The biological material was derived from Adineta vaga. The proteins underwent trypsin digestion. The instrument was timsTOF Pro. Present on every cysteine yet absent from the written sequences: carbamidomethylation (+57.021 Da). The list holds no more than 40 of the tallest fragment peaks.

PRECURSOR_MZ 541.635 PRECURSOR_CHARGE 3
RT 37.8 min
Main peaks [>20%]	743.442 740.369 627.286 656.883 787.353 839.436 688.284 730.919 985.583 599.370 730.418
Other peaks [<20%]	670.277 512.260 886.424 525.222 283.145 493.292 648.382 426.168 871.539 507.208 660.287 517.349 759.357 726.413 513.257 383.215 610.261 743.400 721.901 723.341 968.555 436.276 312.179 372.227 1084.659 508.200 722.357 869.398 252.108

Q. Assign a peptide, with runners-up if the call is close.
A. YFDLVNKPETLKR
Match confidence: secure, 99%

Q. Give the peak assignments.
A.
a2: 283.145
y6^2: 372.227
b3: 426.168
y7^2: 436.276
y8^2: 493.292
y4: 517.349
y10^2: 599.370
y11-NH3^2: 648.382
y11^2: 656.883
y12-NH3^2: 721.901
y6-NH3: 726.413
y12^2: 730.418
y12^2+i: 730.919
y6: 743.442
y7: 871.539
y8-NH3: 968.555
y8: 985.583
y9: 1084.659
Further peaks fit a co-eluting peptide: HNWSYVVIDEAHR, 3+, precursor 542.60. Ions: b2 252.108, y2 312.179, y3 383.215, y4 512.260, b4 525.222, y5 627.286, b5 688.284, y6 740.369, b6 787.353, y7 839.436, b7 886.424